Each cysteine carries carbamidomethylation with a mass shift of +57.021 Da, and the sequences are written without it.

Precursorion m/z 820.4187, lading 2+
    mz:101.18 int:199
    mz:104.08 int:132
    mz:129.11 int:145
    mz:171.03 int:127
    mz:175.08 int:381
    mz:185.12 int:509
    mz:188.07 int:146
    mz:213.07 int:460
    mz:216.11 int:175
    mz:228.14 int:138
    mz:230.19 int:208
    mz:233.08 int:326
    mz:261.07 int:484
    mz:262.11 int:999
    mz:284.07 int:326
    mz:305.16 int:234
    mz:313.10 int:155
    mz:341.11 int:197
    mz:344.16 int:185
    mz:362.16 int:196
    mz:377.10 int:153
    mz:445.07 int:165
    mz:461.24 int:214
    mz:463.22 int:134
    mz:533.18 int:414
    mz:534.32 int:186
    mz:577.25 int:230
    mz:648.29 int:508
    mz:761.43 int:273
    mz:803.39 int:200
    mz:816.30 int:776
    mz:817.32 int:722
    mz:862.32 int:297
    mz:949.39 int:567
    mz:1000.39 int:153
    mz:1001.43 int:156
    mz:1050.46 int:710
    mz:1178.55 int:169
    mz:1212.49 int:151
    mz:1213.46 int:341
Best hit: MKTTQTSTIASIDSR (fairly confident, 95%)
Calculated mass: 1638.8247 Da | Explained intensity: 38% | Cleavages seen: 9 of 14 | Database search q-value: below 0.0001 | Residues whose order the peaks leave open: M1-T4, S7-T8, S11-I12
Ions assigned: 175.08 -> y1 | 262.11 -> y2 | 344.16 -> b3-NH3 | 377.10 -> y3 | 445.07 -> b4-NH3 | 577.25 -> y5 | 648.29 -> y6 | 761.43 -> y7 | 862.32 -> b8-NH3 or y8 | 949.39 -> y9 | 1050.46 -> y10 | 1178.55 -> y11

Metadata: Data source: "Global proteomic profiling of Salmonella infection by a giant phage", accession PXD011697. The sample was sourced from Salmonella phage SPN3US. The sample: material: cells; medium: M9CA medium with glucose. Protease for the digest: trypsin. MS used: Orbitrap Fusion Lumos. Low-resolution MS/MS; allow 0.5 m/z on fragment masses.